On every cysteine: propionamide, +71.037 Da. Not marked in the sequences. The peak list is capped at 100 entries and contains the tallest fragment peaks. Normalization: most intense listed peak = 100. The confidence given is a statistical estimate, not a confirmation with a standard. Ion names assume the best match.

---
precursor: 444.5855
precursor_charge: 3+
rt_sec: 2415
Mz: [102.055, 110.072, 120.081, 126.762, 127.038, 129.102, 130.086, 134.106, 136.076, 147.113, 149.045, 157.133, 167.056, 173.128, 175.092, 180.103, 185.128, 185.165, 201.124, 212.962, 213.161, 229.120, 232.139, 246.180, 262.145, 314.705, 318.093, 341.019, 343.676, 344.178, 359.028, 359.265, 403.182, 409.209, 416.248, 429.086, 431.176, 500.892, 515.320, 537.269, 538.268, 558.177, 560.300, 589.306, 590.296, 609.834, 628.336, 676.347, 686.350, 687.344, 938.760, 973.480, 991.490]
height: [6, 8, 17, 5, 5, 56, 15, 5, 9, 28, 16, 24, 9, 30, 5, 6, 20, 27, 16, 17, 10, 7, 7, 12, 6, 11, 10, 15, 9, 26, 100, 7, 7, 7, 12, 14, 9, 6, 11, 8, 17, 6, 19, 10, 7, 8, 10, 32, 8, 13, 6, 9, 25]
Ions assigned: 129.102 = y1-H2O+, 130.086 = y1-NH3+, 147.113 = y1+, 185.165 = a2+, 213.161 = b2+, 246.180 = y2+, 318.093 = internal SDD, 359.265 = y3+, 403.182 = internal DSLS, 431.176 = internal LSDD, 560.300 = y10++, 609.834 = y11++, 676.347 = y6+, 973.480 = b9+, 991.490 = y9+
Possible sequences:
* IVKDSLSDDIVK | firm
Explained intensity: 35%
Bond coverage: 7 of 11
Organism: Bos taurus
Stretches of unproven order: D4-L6, S7-D9

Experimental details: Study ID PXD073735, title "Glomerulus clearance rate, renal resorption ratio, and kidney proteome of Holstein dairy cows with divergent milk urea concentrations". The sample is from Bos taurus. The sample: strain: German Holstein; material: kidney cortex and medulla; medium: total mixed ration, 15% crude protein. The proteins were cleaved with trypsin. Measurements were performed with Q Exactive HF as the instrument.